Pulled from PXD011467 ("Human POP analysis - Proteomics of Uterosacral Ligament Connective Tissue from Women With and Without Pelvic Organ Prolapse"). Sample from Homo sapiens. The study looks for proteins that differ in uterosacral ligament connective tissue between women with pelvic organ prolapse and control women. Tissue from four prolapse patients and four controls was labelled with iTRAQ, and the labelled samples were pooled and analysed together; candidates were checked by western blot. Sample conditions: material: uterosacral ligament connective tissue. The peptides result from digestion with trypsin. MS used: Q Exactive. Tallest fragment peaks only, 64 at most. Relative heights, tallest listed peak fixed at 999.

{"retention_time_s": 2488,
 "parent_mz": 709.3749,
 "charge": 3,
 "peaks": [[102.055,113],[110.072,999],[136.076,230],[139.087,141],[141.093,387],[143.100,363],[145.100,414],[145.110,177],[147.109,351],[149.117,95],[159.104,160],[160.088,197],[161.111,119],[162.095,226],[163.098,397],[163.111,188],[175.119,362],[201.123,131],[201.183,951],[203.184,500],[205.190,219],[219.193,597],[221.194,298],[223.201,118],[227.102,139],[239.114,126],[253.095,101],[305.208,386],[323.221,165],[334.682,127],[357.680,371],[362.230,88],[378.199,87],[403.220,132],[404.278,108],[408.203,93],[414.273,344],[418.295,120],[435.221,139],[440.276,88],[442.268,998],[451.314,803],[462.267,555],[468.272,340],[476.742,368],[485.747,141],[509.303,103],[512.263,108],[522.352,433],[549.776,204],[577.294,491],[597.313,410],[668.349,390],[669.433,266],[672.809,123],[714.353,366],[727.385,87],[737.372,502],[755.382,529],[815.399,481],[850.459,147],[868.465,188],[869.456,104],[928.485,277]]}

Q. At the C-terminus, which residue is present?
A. K (lysine).

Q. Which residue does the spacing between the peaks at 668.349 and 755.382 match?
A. The difference is 87.033, which corresponds to serine (S), residue mass 87.032.

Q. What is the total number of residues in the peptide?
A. Residue count: 14.

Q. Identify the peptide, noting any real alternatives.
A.
- [iTRAQ8plex]-HPESNTAGMDIFAK[iTRAQ8plex] (0.99)

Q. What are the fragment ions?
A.
102.055  imm E
110.072  imm H
305.208  tag ion
334.682  b3++
378.199  b4++
414.273  a1
435.221  b5++
442.268  b1
451.314  y1
476.742  b6-H2O++
485.747  b6++
512.263  b7-H2O++
522.352  y2
549.776  b8++
668.349  b3
669.433  y3
672.809  b10++
737.372  b4-H2O
755.382  b4
869.456  b5

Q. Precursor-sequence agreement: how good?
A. m/z (calc) = 709.3769; error = -2.8 ppm.

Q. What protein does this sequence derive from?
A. Chloride intracellular channel protein 4 (CLIC4, Q9Y696), residues 111 to 124.

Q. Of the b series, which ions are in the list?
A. b1, b3, b4, b5, b6, b8 and b10.